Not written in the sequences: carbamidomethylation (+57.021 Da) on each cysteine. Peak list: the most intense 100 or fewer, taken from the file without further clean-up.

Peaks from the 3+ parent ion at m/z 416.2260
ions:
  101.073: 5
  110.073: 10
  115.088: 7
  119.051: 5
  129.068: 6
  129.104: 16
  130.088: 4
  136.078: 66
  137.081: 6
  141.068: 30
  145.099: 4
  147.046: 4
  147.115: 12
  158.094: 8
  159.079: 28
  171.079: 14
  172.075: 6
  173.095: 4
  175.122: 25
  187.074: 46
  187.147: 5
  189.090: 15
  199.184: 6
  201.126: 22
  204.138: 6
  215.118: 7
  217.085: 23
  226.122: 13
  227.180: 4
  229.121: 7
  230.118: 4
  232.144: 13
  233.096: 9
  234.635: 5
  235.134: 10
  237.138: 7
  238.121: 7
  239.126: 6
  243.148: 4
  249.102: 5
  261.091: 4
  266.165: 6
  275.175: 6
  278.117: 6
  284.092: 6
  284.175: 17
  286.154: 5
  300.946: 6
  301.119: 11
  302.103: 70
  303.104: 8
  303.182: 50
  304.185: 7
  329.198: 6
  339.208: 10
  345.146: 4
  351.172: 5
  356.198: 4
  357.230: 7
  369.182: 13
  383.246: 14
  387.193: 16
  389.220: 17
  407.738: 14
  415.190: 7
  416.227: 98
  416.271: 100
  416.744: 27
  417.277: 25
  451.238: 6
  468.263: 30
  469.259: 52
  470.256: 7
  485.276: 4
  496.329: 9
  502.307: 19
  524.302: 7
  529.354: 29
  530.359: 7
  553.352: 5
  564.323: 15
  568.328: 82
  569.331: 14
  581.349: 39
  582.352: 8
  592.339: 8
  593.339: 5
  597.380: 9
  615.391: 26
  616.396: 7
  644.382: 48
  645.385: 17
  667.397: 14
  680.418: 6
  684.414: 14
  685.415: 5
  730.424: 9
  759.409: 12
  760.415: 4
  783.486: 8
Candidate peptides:
* YNGEVSTIVHK (confidence 0.90)
PTMs: none; Elemental formula: C55H87N15O18; Monoisotopic mass: 1245.6354 Da; Error: +16.7 ppm; Explained intensity: 19%; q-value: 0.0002; Source protein: Peptidyl-tRNA hydrolase (pth, A0A1D2L0H7); Residues: 42-52
Fragment ions: 110.07 immonium H, 129.10 y1-H2O, 130.09 y1-NH3, 136.08 immonium Y, 137.08 immonium Y M+1, 147.12 y1, 261.09 b2-NH3, 266.17 y2-H2O, 278.12 b2, 284.18 y2, 383.25 y3, 416.23 prec+++, 485.28 y9++, 496.33 y4, 597.38 y5, 684.41 y6, 685.42 y6 M+1, 783.49 y7
Likely interfering peptide: ADDIIAGR, 2+, precursor 415.73. Ions: 175.12 y1, 187.07 b2, 232.14 y2, 302.10 b3, 303.18 y3, 415.19 b4, 416.27 y4, 529.35 y5, 644.38 y6, 759.41 y7

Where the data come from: Experimental condition: material: bacterial cells; medium: meat simulation medium; time: exponential growth phase. The peptides come from proteins digested with trypsin. MS/MS on Q Exactive HF-X, fragmentation by HCD.